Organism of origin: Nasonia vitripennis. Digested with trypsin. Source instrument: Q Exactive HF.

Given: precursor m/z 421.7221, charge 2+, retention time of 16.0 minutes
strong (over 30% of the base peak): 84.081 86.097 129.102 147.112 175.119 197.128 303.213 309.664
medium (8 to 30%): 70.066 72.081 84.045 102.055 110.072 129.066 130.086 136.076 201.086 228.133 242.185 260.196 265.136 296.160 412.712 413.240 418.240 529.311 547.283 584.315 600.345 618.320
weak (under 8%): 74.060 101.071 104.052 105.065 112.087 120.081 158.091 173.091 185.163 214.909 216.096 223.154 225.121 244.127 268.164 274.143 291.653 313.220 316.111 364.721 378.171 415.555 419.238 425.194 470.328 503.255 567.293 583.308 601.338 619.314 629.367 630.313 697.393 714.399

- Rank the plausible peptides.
  1) (-17.03)-QIAEDKR, 0.98

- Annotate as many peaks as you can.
  - y1, 175.119
- y2, 303.213
- y3, 418.240
- y4, 547.283
- y4^2, 274.143
- y5, 618.320
- y5^2, 309.664
- b2, 225.121
- b3, 296.160
- y1-NH3, 158.091
- y4-H2O^2, 265.136
- a1, 84.045
- a2, 197.128
- a3, 268.164
- precursor-H2O^2, 412.712
- AED internal, 316.111
- imm K-NH3, 84.081
- imm L/I, 86.097
- imm Q, 101.071
- imm E, 102.055
- imm R-NH3, 112.087

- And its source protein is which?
  ADP/ATP translocase (100117058, A0A7M7LMK5), residues 46 to 52.

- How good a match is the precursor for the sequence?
  The deviation from the calculated m/z of 421.7220 is +0.3 ppm.

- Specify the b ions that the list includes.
  b2 and b3.